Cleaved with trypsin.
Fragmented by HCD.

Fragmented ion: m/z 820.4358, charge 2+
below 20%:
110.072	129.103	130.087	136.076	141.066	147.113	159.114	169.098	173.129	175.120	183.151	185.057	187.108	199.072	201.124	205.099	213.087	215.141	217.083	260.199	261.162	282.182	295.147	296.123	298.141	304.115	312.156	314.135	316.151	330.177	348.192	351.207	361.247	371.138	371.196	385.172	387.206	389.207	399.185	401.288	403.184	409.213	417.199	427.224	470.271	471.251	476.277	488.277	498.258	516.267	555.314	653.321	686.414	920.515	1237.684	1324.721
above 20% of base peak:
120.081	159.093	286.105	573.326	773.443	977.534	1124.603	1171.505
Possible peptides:
1. VSESLFGFSLPDTLK (0.99)
Precursor mass error: +4.0 ppm
Cleavages seen: 13 of 14
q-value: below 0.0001
Assigned peaks:
ion	m/z
imm F	120.081
y1-H2O	129.103
y1-NH3	130.087
y1	147.113
a2	159.114
b2-H2O	169.098
int(SL-CO)	173.129
b2	187.108
int(SE-H2O)	199.072
int(SL)	201.124
int(FG)	205.099
int(PD)	213.087
int(TL)	215.141
int(SE)	217.083
y2	260.199
int(LF)	261.162
int(SES-H2O)	286.105
int(PDT-H2O)	296.123
b3-H2O	298.141
int(SES)	304.115
int(PDT)	314.135
b3	316.151
int(SLF)	348.192
y3	361.247
b4-H2O	385.172
b4	403.184
int(SESL)	417.199
y4	476.277
a5	488.277
b5-H2O	498.258
b5	516.267
y5-H2O	555.314
y5	573.326
y6	686.414
y7	773.443
y8	920.515
y9	977.534
y10	1124.603
y11	1237.684
y12	1324.721